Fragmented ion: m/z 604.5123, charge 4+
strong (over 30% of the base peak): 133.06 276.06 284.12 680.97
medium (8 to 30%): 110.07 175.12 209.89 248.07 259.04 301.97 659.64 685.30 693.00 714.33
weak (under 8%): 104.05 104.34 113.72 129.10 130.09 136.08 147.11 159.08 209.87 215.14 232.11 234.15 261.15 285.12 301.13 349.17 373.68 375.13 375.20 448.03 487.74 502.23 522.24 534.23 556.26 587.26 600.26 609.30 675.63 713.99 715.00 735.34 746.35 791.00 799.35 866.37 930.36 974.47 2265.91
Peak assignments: 175.12 -> y1, 375.20 -> y3, 522.24 -> y4, 685.30 -> y5, 799.35 -> y6, 534.23 -> y8++, 680.97 -> y16+++, 713.99 -> y17+++, 276.06 -> b2, 375.13 -> b3, 735.34 -> y6-CH4SO, 502.23 -> y8-CH4SO++, 248.07 -> a2, 600.26 -> p-NH3++++, 609.30 -> internal PPREE, 104.05 -> imm M, 110.07 -> imm H, 136.08 -> imm Y
Candidate peptides:
#1 DC[Carbamidomethyl]VPPREEHVEHMNYM[Oxidation]AER, fairly confident, 90%
Mass error: -0.0 ppm | Matched intensity: 49% | Backbone bonds with an ion: 8 of 18 | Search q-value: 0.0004 | Order not fixed by the main ion series: D1-C2, P4-E11, H12-M13, A17-E18

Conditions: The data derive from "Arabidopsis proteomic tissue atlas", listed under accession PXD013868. Species sampled: Arabidopsis thaliana. Sample conditions: strain: Columbia-0; genotype: wild type. The peptides come from proteins digested with trypsin. The mass spectrometer used was Q Exactive HF, with HCD as the fragmentation method.